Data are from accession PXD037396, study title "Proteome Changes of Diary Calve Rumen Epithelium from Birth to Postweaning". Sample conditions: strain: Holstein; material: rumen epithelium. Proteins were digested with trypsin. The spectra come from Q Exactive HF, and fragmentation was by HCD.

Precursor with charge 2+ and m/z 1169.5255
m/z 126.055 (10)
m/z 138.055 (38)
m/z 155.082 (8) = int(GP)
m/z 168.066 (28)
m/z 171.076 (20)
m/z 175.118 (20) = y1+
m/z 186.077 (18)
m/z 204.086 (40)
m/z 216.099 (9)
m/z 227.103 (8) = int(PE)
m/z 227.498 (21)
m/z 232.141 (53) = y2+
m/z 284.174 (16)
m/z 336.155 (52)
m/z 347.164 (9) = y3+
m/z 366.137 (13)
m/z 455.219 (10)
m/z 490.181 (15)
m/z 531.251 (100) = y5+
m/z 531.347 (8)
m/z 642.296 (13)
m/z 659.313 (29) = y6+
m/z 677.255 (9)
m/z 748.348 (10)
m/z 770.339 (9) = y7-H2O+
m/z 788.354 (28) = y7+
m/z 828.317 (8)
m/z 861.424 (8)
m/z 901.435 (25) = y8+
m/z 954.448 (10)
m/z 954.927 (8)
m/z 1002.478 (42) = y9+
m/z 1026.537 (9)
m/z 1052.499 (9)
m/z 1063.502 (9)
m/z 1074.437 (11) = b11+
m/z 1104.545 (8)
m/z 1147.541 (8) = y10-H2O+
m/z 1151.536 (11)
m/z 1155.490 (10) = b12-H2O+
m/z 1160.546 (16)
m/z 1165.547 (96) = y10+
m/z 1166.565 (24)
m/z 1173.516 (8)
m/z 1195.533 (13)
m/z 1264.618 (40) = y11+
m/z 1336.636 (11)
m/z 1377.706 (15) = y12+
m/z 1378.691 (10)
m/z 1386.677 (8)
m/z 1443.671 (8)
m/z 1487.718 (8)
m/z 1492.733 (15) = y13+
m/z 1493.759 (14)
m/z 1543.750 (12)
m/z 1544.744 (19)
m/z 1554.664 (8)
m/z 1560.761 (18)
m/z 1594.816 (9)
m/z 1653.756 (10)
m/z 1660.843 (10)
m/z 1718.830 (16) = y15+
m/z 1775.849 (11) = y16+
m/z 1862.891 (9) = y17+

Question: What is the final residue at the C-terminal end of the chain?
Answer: Arginine, written R.

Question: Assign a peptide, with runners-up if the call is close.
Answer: GTDSDSGPEDLVYTLEQPSN[Deamidated]GR, confident, 99%

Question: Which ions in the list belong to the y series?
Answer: y1, y2, y3, y5, y6, y7, y8, y9, y10, y11, y12, y13, y15, y16 and y17.

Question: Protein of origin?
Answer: Chondroitin sulfate proteoglycan 4 (CSPG4, F1MY84), residues 1496 to 1517.

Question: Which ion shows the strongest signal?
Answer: The ion observed at m/z 531.251 is y5+. It represents the last 5 residues (PSNGR), charge 1+.